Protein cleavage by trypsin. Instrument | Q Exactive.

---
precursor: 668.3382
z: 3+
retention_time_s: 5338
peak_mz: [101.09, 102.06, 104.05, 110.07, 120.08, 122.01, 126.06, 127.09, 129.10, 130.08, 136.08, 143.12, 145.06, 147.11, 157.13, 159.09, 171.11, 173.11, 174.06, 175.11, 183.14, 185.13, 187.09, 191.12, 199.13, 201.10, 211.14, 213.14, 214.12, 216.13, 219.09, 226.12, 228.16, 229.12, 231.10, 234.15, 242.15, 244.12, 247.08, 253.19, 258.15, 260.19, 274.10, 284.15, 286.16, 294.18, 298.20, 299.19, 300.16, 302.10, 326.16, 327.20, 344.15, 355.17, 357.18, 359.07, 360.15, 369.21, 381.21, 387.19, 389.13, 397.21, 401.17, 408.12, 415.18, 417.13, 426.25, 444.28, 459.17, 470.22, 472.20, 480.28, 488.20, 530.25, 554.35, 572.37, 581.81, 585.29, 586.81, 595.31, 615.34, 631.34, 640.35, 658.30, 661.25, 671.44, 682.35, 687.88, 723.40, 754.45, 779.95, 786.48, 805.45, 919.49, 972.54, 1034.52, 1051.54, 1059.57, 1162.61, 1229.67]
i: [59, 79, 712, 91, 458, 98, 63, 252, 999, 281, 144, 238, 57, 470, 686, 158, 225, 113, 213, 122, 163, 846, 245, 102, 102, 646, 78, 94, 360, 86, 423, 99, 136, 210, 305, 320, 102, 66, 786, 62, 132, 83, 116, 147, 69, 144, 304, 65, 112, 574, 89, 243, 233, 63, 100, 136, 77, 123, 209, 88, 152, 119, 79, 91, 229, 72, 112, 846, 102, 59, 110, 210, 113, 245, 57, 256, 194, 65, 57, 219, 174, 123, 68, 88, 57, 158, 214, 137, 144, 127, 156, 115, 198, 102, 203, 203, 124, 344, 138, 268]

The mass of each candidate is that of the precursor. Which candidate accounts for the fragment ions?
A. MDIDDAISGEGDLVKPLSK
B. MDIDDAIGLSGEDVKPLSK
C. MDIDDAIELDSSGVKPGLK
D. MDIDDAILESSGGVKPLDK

B, which is MDIDDAIGLSGEDVKPLSK. Matched b and y ions by option: 9 for A, 12 for B, 5 for C and 5 for D.

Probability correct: 0.99
Fragment annotation: 104.05 immonium M, 129.10 y1-18, 147.11 y1, 216.13 y2-18, 234.15 y2, 247.08 b2, 274.10 int. SGE, 344.15 int. DID, 387.19 int. LSGE, 389.13 int. SGED, 415.18 int. IDDA, 444.28 y4, 459.17 int. DIDD, 572.37 y5, 615.34 y12^2+, 661.25 b6, 671.44 y6, 786.48 y7, 972.54 y9, 1059.57 y10, 1229.67 y12